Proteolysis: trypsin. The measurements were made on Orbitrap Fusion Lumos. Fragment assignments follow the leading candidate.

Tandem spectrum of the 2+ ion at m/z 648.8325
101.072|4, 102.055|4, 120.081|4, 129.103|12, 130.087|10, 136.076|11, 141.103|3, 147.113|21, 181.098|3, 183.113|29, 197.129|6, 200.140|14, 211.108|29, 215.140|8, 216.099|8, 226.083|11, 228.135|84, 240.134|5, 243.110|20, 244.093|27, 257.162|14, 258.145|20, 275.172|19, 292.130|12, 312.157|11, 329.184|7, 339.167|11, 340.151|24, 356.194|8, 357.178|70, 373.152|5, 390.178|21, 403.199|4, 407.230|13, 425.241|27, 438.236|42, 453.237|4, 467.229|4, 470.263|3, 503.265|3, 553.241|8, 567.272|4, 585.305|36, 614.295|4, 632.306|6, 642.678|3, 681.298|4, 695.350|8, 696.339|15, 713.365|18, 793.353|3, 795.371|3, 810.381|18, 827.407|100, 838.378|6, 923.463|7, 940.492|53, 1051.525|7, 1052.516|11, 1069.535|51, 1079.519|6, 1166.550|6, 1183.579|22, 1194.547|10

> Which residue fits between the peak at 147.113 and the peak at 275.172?
With a residue mass of 128.059, glutamine (Q) matches the gap of 128.059.

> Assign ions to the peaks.
- 101.072: imm(Q)
- 102.055: imm(E)
- 120.081: imm(F)
- 129.103: y1-H2O
- 130.087: y1-NH3
- 136.076: imm(Y)
- 147.113: y1
- 200.140: a2
- 211.108: b2-NH3
- 216.099: int NE-CO
- 226.083: int NE-H2O
- 228.135: b2
- 243.110: int NQ
- 244.093: int NE
- 257.162: y2-H2O
- 258.145: y2-NH3
- 275.172: y2
- 292.130: int YQ
- 329.184: a3
- 339.167: b3-H2O
- 340.151: b3-NH3
- 356.194: int INQ
- 357.178: b3
- 390.178: int NQF
- 438.236: y3
- 453.237: b4-NH3
- 470.263: b4
- 503.265: int INQF
- 553.241: int NQFY
- 585.305: y4
- 696.339: y5-NH3
- 713.365: y5
- 810.381: y6-NH3
- 827.407: y6
- 923.463: y7-NH3
- 940.492: y7
- 1051.525: y8-H2O
- 1052.516: y8-NH3
- 1069.535: y8
- 1166.550: y9-NH3
- 1183.579: y9

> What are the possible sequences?
LNEINQFYQK, 99%

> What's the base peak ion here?
Peak at m/z 827.407, assigned y6: the last 6 residues (NQFYQK), charge 1+.